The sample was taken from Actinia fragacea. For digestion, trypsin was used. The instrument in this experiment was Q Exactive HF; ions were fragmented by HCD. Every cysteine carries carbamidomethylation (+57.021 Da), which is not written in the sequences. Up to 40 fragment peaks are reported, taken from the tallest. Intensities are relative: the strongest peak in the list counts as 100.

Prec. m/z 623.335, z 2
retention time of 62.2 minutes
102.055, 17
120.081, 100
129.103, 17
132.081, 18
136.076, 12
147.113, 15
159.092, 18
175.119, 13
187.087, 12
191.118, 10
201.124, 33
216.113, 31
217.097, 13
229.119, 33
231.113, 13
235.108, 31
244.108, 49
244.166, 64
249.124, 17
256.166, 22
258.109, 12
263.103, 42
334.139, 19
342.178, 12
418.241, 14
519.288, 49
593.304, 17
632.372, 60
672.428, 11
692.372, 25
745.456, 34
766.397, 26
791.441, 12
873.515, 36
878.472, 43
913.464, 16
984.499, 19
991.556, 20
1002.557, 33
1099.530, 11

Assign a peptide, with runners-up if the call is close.
GWEQLLTATAR
Estimated confidence: 99%

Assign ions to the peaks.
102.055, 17 imm. E
120.081, 100 none
129.103, 17 none
132.081, 18 none
136.076, 12 none
147.113, 15 none
159.092, 18 imm. W
175.119, 13 y1+
187.087, 12 none
191.118, 10 none
201.124, 33 none
216.113, 31 a2+
217.097, 13 none
229.119, 33 none
231.113, 13 none
235.108, 31 none
244.108, 49 b2+
244.166, 64 none
249.124, 17 none
256.166, 22 none
258.109, 12 none
263.103, 42 none
334.139, 19 none
342.178, 12 none
418.241, 14 y4+
519.288, 49 y5+
593.304, 17 none
632.372, 60 y6+
672.428, 11 none
692.372, 25 none
745.456, 34 y7+
766.397, 26 none
791.441, 12 none
873.515, 36 y8+
878.472, 43 none
913.464, 16 none
984.499, 19 none
991.556, 20 none
1002.557, 33 y9+
1099.530, 11 none